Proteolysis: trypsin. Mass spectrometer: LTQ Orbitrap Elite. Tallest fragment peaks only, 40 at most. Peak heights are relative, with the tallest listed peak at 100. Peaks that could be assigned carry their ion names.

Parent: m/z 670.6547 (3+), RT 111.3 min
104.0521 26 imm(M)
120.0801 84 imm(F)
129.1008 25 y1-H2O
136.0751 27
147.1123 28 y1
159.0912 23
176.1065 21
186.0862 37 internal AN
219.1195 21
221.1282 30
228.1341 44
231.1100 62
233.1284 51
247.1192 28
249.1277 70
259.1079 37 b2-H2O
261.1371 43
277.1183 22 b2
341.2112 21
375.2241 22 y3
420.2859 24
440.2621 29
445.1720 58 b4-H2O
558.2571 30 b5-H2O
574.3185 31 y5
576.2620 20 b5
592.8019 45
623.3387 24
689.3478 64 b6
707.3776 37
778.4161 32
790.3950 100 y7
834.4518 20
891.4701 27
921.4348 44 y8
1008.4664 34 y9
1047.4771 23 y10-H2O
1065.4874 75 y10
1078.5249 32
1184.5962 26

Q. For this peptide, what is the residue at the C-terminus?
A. Lysine (K).

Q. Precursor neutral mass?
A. Evaluating 3 × (m/z − 1.00728) gives 2008.942 Da.

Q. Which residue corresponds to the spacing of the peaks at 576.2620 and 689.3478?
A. Gap of 113.0858 observed, consistent with residue mass 113.0841 for leucine or isoleucine (L/I).

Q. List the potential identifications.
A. EFEGLLANAGSMTDAQIDK
Assignment confidence: 99%

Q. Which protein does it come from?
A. DUF148 domain-containing protein (HPBE_LOCUS24191, A0A183GNC2), residues 36 to 54.

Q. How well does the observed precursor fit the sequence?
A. That is an error of +0.5 ppm, since the calculated m/z is 670.6543.

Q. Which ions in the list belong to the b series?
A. b2, b5 and b6.

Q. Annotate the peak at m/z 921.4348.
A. At m/z 921.4348 the ion is y8, which denotes the last 8 residues (MTDAQIDK), charge 1+.